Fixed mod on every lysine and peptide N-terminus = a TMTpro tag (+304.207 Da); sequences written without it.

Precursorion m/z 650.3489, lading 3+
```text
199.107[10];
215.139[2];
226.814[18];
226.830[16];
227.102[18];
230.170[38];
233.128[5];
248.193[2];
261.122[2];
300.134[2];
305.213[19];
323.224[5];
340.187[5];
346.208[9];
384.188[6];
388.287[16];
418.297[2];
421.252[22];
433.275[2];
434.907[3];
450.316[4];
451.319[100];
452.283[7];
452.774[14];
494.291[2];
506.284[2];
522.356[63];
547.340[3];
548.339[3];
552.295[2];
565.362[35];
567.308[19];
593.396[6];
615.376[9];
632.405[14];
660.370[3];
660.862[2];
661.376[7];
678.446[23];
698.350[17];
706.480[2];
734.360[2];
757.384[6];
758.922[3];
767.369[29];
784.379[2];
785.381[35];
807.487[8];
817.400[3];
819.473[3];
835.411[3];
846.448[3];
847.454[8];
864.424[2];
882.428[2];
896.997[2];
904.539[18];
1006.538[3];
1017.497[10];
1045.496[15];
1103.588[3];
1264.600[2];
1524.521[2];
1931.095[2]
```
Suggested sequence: FDMSPYPEINK (99%)
Cleavages seen: 10 of 10 | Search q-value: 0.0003 | From protein: Gst protein (gst, Q6MHF5) | Observed mass: 1948.025 Da
Peak labels: int. PE-CO at 199.107; int. PE at 227.102; int. PY-CO at 233.128; int. PY at 261.122; cleaved tag at 305.213; int. PEI at 340.187; y1 at 451.319; b1 at 452.283; y5²⁺ at 452.774; y2-NH3 at 548.339; y2 at 565.362; b2 at 567.308; y3 at 678.446; b3 at 698.350; a4 at 757.384; b4-H2O at 767.369; b4 at 785.381; y4 at 807.487; b5-H2O at 864.424; b5 at 882.428; y5 at 904.539; a6 at 1017.497; b6 at 1045.496

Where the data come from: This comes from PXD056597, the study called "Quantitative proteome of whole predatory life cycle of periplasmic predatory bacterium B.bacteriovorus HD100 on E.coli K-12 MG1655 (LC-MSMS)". The sample was prepared from Bdellovibrio bacteriovorus HD100. Experimental condition: strain: HD100 and K-12 MG1655; material: cell pellet; genotype: wild type; medium: Ca/HEPES buffer. Protease: trypsin. MS instrument: Orbitrap Fusion Lumos.